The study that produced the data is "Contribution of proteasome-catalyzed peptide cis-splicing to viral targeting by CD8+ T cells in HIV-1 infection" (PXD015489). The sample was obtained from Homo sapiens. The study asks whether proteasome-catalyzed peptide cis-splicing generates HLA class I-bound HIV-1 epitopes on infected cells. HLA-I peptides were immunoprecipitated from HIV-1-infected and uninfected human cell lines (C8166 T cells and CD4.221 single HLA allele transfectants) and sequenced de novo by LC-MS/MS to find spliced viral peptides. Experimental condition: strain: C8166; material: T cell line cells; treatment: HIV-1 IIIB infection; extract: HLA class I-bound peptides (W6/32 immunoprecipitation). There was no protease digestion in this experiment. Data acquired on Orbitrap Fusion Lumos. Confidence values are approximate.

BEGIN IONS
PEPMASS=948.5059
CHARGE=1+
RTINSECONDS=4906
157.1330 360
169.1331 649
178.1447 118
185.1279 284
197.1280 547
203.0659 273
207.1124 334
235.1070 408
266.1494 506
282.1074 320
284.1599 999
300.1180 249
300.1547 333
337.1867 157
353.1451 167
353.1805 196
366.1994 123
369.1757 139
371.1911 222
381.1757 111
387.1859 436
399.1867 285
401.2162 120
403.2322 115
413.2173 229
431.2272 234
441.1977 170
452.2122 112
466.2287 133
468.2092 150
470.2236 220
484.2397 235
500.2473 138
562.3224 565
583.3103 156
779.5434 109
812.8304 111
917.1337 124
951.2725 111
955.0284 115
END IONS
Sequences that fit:
1. AIDSPVSFL [0.99]
Modified residues: none | Formula: C44H69N9O14 | Error: +2.3 ppm | Cleavages seen: 5 of 8 | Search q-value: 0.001 | Measured neutral mass: 947.499 Da
Annotated peaks:
157.13 a2
185.13 b2
266.15 internal SPV-H2O
282.11 internal DSP-H2O
284.16 internal SPV
300.12 internal DSP
300.15 b3
366.20 y3
369.18 b4-H2O
371.19 internal SPVS
387.19 b4
399.19 internal DSPV
431.23 internal PVSF
466.23 b5-H2O
484.24 b5
562.32 y5
583.31 b6